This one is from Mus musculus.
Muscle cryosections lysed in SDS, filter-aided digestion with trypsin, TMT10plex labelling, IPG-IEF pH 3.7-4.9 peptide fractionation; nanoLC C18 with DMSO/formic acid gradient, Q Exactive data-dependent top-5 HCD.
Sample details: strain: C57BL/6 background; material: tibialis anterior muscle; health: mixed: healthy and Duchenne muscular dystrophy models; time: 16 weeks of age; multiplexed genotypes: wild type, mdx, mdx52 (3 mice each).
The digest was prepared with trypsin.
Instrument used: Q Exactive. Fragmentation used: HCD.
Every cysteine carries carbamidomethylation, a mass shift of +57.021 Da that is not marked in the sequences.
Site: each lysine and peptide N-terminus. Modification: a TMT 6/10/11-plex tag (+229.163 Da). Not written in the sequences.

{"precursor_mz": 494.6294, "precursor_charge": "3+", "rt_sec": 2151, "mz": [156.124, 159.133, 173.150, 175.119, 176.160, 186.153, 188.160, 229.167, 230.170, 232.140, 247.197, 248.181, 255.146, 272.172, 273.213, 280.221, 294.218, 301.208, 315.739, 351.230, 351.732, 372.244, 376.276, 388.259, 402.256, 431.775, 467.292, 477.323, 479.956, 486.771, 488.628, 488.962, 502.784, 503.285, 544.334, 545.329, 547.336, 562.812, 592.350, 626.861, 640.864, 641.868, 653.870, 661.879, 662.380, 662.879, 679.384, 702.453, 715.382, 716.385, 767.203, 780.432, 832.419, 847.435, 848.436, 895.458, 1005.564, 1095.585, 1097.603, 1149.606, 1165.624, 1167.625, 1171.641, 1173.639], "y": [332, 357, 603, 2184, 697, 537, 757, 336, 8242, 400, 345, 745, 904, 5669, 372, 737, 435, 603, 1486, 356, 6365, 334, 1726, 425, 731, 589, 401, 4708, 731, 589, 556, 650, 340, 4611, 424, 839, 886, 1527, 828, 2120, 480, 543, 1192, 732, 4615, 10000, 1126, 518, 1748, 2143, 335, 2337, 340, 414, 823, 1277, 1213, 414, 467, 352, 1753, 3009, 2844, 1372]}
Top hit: KDTSDTK - near certain, 99%
Mods: only the fixed ones | Intensity explained: 37% | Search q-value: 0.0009 | Source protein: Triadin (Trdn, E9Q9K5) | Taxon: Mus musculus | Neutral mass: 1480.866 Da
Fragment assignments:
230.170	whole tag
294.218	b1²⁺
351.732	b2²⁺
376.276	y1
402.256	b3²⁺
477.323	y2
488.628	precursor-H2O³⁺
488.962	precursor-H2O³⁺ iso1
503.285	b5²⁺
592.350	y3
679.384	y4
702.453	b2
780.432	y5
895.458	y6
1005.564	b5